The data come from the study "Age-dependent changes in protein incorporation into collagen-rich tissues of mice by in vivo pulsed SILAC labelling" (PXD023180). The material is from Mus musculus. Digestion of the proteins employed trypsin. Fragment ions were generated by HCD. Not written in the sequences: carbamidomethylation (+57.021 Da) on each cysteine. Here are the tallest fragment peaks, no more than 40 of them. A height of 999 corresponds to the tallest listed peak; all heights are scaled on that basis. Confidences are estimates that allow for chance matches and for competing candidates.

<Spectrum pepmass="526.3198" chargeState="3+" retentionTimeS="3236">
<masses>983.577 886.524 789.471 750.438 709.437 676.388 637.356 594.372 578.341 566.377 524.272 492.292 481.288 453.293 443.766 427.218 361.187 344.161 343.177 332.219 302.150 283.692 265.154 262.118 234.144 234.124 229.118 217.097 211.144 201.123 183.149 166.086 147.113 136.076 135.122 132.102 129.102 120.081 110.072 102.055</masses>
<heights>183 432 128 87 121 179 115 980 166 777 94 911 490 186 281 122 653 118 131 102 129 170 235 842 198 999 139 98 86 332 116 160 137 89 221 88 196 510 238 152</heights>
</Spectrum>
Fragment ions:
* 102.06 = E immonium
* 129.10 = y1-H2O
* 147.11 = y1
* 234.14 = y2
* 427.22 = int PLSE
* 443.77 = y8^2+
* 453.29 = a5
* 481.29 = b5
* 492.29 = y9^2+
* 524.27 = int PPLSE
* 566.38 = a6
* 594.37 = b6
* 637.36 = int PPLSEI
* 676.39 = y6
* 789.47 = y7
* 886.52 = y8
* 983.58 = y9
Top hit: GRGPLIPPLSEILSK [99%]
Chemical formula: C72H125N19O20 | Calculated monoisotopic mass: 1575.9348 Da | Precursor mass error: +1.7 ppm | Matched intensity: 49% | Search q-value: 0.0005 | Species: Mus musculus | Precursor neutral mass: 1575.938 Da | Order taken from the database: G1-L5, S10-L13